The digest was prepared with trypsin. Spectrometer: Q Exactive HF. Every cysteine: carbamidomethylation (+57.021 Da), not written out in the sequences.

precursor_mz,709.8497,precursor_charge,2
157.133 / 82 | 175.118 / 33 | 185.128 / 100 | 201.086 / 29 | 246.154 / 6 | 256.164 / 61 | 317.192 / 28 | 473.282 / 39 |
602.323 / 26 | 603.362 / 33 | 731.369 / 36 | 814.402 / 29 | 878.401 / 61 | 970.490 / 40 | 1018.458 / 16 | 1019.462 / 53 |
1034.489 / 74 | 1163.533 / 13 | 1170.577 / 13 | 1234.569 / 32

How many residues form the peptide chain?
Residues: 14.

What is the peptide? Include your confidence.
AIAEGVM(+15.99)EEGVAAR
Posterior probability: 99%

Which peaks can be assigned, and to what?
{"a2": 157.133, "y1": 175.118, "b2": 185.128, "internal-AE": 201.086, "y2": 246.154, "b3": 256.164, "y3": 317.192, "y5": 473.282, "y6": 602.323, "y7": 731.369, "y8-CH4SO": 814.402, "y8": 878.401, "y10-CH4SO": 970.490, "y10": 1034.489, "y11": 1163.533, "y12-CH4SO": 1170.577, "y12": 1234.569}

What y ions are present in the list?
y1, y2, y3, y5, y6, y7, y8, y10, y11 and y12.

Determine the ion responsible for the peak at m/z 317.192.
m/z 317.192 = y3; the last 3 residues (AAR), charge 1+.

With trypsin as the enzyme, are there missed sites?
There are none.

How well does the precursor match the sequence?
Theoretical m/z = 709.8508, thus error = -1.6 ppm.